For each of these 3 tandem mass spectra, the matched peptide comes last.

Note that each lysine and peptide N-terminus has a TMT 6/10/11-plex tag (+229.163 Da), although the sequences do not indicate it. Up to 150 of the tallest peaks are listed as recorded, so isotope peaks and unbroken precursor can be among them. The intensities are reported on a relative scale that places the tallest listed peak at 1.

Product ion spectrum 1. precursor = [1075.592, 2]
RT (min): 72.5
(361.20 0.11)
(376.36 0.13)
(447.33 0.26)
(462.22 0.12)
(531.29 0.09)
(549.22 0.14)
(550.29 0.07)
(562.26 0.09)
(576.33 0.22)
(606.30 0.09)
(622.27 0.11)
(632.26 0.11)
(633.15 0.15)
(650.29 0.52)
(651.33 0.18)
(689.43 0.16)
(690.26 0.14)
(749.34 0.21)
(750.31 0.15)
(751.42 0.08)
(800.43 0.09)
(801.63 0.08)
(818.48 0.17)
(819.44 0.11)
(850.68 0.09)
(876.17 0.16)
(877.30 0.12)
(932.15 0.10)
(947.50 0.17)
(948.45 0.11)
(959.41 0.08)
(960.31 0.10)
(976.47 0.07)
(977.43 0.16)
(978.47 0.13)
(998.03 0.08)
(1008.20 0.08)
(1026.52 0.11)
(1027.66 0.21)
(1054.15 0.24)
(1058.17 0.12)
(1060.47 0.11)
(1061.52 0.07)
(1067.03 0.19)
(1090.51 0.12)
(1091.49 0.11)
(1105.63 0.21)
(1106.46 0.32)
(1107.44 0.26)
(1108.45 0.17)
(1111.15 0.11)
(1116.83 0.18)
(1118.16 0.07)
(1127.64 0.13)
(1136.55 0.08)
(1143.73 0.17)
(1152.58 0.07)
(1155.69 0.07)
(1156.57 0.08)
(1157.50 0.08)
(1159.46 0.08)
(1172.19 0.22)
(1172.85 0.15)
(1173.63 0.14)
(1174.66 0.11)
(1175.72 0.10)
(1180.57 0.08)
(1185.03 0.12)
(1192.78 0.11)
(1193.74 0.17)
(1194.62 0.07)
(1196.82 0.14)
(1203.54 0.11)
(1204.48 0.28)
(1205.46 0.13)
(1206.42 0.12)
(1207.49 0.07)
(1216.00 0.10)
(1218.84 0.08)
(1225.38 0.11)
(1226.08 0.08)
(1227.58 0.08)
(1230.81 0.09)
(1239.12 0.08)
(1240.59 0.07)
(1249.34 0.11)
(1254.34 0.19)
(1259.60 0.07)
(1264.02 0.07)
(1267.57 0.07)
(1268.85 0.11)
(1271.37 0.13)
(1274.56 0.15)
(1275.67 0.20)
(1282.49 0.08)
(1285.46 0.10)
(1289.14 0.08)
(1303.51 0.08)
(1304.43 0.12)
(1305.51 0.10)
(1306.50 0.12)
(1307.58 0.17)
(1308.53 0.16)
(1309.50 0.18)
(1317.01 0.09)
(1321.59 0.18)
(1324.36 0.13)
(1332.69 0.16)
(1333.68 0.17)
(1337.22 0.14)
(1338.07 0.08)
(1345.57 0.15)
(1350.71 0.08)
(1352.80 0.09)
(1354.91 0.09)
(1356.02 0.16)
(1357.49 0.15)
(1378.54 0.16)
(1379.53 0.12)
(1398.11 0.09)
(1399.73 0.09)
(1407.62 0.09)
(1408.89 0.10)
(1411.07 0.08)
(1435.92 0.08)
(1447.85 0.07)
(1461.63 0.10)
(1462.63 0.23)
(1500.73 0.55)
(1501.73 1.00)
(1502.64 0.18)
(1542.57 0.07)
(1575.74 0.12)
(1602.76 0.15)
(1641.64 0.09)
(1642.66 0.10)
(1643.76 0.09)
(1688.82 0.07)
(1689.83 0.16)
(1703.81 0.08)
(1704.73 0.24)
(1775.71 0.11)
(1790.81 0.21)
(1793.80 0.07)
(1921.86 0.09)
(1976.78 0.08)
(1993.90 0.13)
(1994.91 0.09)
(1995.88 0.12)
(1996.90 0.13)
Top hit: MTSTPETLLEEIEAK
Match confidence: confident
Chemical formula: C88[13C]8H162N18[15N]2O32S
From protein: Regulator of nonsense transcripts 3B (UPF3B, Q9BZI7)
Organism: Homo sapiens
Fragment ions: 361.20 b1; 376.36 y1; 447.33 y2; 462.22 b2; 531.29 b3-H2O; 549.22 b3; 576.33 y3; 622.27 a4; 632.26 b4-H2O; 650.29 b4; 651.33 b4 13C; 689.43 y4; 800.43 y5-H2O; 818.48 y5; 819.44 y5 13C; 947.50 y6; 948.45 y6 13C; 959.41 b7-H2O; 977.43 b7; 1060.47 y7; 1061.52 y7 13C; 1090.51 b8; 1091.49 b8 13C; 1155.69 y8-H2O; 1156.57 y8-NH3; 1203.54 b9; 1274.56 y9; 1332.69 b10; 1461.63 b11; 1500.73 y11; 1688.82 y13; 1703.81 b13

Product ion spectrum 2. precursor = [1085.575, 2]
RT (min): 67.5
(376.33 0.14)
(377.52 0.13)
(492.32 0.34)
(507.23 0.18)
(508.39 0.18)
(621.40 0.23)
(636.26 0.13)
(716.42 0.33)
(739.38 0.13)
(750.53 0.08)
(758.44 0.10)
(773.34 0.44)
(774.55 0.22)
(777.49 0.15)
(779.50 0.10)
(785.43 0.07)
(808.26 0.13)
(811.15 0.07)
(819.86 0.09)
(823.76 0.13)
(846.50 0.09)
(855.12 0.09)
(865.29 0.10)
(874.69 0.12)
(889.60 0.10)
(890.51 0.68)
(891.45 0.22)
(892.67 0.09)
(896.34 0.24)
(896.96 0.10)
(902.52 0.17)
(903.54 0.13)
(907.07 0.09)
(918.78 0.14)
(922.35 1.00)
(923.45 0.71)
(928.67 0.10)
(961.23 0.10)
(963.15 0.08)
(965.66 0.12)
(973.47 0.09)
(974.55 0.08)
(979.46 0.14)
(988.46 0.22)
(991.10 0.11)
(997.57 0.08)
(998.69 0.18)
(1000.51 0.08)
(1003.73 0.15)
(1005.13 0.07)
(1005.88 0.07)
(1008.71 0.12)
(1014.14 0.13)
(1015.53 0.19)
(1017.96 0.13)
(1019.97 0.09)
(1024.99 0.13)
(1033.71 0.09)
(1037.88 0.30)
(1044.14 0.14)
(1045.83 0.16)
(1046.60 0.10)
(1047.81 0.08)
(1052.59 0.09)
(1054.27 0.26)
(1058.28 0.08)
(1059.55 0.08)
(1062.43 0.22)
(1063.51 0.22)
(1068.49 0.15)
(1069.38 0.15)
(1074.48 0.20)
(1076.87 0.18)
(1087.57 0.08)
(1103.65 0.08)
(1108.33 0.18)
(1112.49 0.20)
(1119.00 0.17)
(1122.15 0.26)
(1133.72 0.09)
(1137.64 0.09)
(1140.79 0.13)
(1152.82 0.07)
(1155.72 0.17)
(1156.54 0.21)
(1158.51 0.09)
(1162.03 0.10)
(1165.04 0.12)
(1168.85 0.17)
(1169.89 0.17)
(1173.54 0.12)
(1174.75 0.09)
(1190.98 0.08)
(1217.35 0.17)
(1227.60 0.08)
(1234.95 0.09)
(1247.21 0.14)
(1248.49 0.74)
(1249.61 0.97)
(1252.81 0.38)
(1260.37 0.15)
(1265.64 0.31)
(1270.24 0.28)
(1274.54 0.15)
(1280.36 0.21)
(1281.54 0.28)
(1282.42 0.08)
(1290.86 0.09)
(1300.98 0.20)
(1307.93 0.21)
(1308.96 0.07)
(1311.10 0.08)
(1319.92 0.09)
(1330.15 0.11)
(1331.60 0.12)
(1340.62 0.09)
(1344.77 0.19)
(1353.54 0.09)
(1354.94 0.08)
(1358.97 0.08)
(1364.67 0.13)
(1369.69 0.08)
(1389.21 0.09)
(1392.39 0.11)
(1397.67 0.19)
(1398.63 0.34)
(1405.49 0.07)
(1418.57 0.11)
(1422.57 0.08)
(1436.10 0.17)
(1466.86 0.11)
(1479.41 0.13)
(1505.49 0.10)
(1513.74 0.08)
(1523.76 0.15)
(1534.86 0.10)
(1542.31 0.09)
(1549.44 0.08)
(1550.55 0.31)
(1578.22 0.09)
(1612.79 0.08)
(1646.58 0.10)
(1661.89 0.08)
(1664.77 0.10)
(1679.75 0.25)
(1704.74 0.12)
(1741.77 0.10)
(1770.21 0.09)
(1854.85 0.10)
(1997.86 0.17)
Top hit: SLGGNDELSATFLEMK
Match confidence: probable
Chemical formula: C89[13C]8H158N20[15N]2O31S
Fragment ions: 376.33 y1; 507.23 y2; 636.26 y3; 773.34 b6; 896.34 y5; 902.52 b7; 1015.53 b8; 1068.49 y7; 1076.87 prec-H2O++; 1155.72 y8; 1156.54 b10-NH3; 1173.54 b10; 1274.54 b11; 1397.67 y10; 1534.86 b13

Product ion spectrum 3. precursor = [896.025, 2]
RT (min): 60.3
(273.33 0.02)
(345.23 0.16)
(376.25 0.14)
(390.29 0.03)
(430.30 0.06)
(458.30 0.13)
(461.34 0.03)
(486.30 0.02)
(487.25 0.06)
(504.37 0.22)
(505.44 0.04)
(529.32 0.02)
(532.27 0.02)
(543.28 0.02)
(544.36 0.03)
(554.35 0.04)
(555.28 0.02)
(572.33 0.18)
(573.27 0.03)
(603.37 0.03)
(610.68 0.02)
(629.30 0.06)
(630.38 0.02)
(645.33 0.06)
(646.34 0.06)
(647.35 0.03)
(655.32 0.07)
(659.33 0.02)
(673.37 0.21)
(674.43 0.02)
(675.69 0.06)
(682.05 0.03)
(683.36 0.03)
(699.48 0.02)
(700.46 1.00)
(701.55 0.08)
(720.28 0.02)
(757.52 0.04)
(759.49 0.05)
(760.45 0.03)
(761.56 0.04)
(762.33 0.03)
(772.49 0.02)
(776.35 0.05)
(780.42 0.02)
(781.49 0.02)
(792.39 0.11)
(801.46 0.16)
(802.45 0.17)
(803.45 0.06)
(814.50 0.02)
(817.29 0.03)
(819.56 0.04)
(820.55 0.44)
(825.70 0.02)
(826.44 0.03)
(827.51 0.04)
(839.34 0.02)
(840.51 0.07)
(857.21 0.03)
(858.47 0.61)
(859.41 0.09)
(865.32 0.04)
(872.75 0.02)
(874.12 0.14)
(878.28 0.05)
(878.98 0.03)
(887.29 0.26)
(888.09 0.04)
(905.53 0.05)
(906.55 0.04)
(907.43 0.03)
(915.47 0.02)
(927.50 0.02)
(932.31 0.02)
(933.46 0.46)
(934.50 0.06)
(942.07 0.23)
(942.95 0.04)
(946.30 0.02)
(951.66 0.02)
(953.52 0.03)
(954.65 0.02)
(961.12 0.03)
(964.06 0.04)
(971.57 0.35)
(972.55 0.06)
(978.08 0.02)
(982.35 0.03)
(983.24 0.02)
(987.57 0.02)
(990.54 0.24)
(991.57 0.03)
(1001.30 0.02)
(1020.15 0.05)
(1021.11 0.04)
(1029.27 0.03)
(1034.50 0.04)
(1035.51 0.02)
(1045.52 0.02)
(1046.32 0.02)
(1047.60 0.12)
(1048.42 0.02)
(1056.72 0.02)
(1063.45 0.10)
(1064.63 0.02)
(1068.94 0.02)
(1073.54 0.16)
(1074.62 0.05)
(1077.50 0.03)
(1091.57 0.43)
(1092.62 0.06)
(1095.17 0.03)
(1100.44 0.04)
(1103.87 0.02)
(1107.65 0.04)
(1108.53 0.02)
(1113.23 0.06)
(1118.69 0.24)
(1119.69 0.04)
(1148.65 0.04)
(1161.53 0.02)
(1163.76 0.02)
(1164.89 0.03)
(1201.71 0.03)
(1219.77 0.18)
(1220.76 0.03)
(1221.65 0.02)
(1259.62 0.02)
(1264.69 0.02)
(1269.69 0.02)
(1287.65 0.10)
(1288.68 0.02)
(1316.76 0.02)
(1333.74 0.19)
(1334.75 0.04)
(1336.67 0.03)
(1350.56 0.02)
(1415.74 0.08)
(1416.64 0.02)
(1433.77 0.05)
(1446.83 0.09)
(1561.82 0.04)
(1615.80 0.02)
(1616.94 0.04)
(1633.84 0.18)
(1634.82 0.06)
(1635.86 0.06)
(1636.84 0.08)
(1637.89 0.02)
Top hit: DINTFLGTPVQK
Match confidence: confident
Chemical formula: C76[13C]8H137N17[15N]2O23
From protein: Proliferation marker protein Ki-67 (MKI67, P46013)
Organism: Homo sapiens
Fragment ions: 345.23 b1; 376.25 y1; 430.30 a2; 458.30 b2; 504.37 y2; 505.44 y2 13C; 544.36 a3; 554.35 b3-H2O; 572.33 b3; 573.27 b3 13C; 603.37 y3; 645.33 a4; 655.32 b4-H2O; 673.37 b4; 674.43 b4 13C; 700.46 y4; 701.55 y4 13C; 792.39 a5; 801.46 y5; 802.45 b5-H2O; 820.55 b5; 840.51 y6-H2O; 858.47 y6; 859.41 y6 13C; 887.29 prec-H2O++; 905.53 a6; 915.47 b6-H2O; 933.46 b6; 934.50 b6 13C; 971.57 y7; 990.54 b7; 991.57 b7 13C; 1073.54 b8-H2O; 1091.57 b8; 1092.62 b8 13C; 1118.69 y8; 1119.69 y8 13C; 1201.71 y9-H2O; 1219.77 y9; 1220.76 y9 13C; 1269.69 b10-H2O; 1287.65 b10; 1288.68 b10 13C; 1316.76 y10-NH3; 1333.74 y10; 1334.75 y10 13C; 1415.74 b11; 1416.64 b11 13C; 1446.83 y11

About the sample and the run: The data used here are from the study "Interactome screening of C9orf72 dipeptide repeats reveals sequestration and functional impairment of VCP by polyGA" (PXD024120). Biological source: Homo sapiens. The study maps the proximity interactomes of the five C9orf72 dipeptide repeat proteins (polyGA, polyGR, polyPR, polyPA, polyGP; 125 repeats) fused to BioID2 and overexpressed in HEK293T cells, compared with BioID2 alone. Biotinylated proteins were pulled down with streptavidin and quantified in triplicate by TMT multiplexing, and the polyGA–VCP interaction was followed up. Conditions of this sample: strain: HEK293T; material: cells; extract: streptavidin pull-down of biotinylated proteins; mixed conditions: BioID2 alone, BioID2-polyGP, -polyGA, -polyPA, -polyGR, -polyPR, pools. Enzymatic digestion was performed using trypsin. Recorded with CID fragmentation (instrument: Orbitrap Fusion Lumos). Fragment m/z values are accurate only to about 0.5.